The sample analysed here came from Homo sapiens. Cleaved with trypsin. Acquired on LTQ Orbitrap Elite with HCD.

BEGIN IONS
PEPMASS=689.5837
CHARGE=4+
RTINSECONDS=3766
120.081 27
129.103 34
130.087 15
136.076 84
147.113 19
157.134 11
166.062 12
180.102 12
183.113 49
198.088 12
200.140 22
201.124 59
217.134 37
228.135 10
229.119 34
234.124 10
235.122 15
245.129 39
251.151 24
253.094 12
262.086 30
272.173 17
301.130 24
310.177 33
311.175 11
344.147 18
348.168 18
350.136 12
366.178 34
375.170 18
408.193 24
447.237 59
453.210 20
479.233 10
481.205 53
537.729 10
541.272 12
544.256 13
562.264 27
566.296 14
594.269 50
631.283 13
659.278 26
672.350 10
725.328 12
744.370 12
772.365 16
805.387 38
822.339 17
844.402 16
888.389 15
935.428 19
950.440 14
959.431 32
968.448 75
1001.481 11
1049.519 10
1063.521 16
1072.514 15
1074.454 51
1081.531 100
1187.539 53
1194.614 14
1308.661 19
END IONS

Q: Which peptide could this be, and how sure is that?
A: LDDIHPFYADLM[+15.9949]NILYDKDHYK - 0.99

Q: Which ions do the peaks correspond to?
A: 1081.53 -> y8, 136.08 -> imm Y, 968.45 -> y7, 447.24 -> y3, 201.12 -> a2, 481.21 -> internal-DDIH, 1187.54 -> b10, 594.27 -> b10^2, 245.13 -> internal-PF, 805.39 -> y6, 217.13 -> internal-PF-CO, 366.18 -> internal-DIH, 229.12 -> b2, 129.10 -> y1-H2O, 310.18 -> y2, 262.09 -> internal-M[+15.9949]N, 562.26 -> y4, 120.08 -> imm F, 251.15 -> internal-IH, 301.13 -> internal-HY, 408.19 -> internal-PFY, 200.14 -> internal-NI-CO, 1308.66 -> y10, 147.11 -> y1, 344.15 -> b3, 375.17 -> internal-LM[+15.9949]N, 1063.52 -> y8-H2O, 1072.51 -> b9, 130.09 -> y1-NH3, 235.12 -> internal-HP, 1194.61 -> y9, 950.44 -> y7-H2O, 544.26 -> y4-H2O, 253.09 -> internal-DH, 541.27 -> y8^2, 350.14 -> internal-YAD, 1001.48 -> b8, 228.14 -> internal-NI, 479.23 -> internal-PFYA, 672.35 -> y5-H2O

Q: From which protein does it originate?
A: GTP-binding protein 4 (GTPBP4, Q9BZE4), residues 72 to 93.

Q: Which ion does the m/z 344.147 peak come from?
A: The annotation at m/z 344.147 is b3, which stands for the first 3 residues (LDD), charge 1+.

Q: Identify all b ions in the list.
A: b2, b3, b8, b9 and b10.

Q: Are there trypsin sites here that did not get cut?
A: After K18; 1 in total.